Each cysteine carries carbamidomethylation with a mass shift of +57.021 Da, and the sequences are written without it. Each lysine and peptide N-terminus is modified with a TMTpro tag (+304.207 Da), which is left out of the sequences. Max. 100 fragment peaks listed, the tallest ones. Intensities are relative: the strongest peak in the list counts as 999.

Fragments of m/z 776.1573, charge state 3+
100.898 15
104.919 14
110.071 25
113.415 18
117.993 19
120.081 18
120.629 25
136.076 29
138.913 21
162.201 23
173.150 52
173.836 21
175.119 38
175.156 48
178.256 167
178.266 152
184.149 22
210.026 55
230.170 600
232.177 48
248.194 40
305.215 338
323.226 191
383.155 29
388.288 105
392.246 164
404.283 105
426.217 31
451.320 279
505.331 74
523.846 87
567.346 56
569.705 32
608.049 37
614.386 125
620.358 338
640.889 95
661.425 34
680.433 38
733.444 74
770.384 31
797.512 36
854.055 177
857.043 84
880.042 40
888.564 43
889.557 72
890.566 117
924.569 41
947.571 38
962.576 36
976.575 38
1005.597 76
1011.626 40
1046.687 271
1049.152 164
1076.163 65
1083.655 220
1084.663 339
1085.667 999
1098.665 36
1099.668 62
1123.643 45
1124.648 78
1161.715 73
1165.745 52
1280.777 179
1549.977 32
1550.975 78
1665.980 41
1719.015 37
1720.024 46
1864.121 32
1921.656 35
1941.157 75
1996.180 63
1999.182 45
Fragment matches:
451.32,y1
614.39,y2
1046.69,y3
523.85,y3++
1161.72,y4
797.51,y5++
854.06,y6++
569.71,y6+++
608.05,y7+++
392.25,b1
505.33,b2
620.36,b3
733.44,b4
1165.75,b5
1280.78,b6
640.89,b6++
857.04,b7++
661.43,DLK internal
136.08,imm(Y)
305.22,intact tag
What it could be: {"SIDLKDKYK": 0.99}
Mass error: +3.7 ppm; Explained intensity: 34%; Bond coverage: 8 of 8; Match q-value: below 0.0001; Taxon: Mus musculus; Order not shown by the fragments: none

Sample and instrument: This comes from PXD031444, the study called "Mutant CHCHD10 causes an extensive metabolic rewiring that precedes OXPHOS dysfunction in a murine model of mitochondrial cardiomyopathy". The specimen is from Mus musculus. The sample: material: heart. The peptides come from proteins digested with trypsin. Spectra were recorded on Orbitrap Fusion Lumos using HCD fragmentation.